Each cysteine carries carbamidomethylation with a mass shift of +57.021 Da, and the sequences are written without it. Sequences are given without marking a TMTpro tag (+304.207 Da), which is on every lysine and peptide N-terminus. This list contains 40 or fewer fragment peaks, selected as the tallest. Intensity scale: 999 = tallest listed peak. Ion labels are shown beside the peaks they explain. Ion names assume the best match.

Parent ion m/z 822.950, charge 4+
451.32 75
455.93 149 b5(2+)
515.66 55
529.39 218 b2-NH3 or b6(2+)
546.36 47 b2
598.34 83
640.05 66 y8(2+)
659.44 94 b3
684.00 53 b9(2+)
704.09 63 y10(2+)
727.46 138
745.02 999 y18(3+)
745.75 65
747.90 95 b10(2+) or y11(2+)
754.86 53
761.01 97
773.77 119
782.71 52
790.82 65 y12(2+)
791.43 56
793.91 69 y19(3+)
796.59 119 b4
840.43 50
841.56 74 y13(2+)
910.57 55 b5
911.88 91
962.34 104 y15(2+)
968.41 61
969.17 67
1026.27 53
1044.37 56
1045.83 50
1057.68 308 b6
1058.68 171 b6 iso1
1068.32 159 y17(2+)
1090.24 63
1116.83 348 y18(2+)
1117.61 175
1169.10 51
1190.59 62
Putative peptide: QLLHNFPPDQLTSSGAPFWSGPKR (0.99)
Chemical formula: C139[13C]14H232N36[15N]4O40; Theoretical neutral mass: 3287.7701 Da; Bond coverage: 11 of 23; Protein match: Ubiquitin-like modifier-activating enzyme 1 (UBA1, P22314); Protein positions: 724-747; Measured neutral mass: 3287.771 Da; Residues the ladder does not order: Q1-L2, P8-D9, Q10-L11, G15-A16, P17-R24

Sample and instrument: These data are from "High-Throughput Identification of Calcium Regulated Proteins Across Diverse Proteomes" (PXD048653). Sample from Homo sapiens. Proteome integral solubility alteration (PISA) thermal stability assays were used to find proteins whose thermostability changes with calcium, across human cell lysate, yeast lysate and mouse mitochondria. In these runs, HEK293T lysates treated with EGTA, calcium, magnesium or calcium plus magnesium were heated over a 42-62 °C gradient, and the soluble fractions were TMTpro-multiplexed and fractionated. Experimental condition: strain: HEK293T; material: cell lysate, soluble fraction after heating; treatment: thermal gradient 42-62 °C (PISA); fraction: 3. Enzyme used for proteolysis: trypsin. Recorded with CID fragmentation (instrument: Orbitrap Eclipse). Fragments were measured at unit resolution, so match them within 0.5 m/z.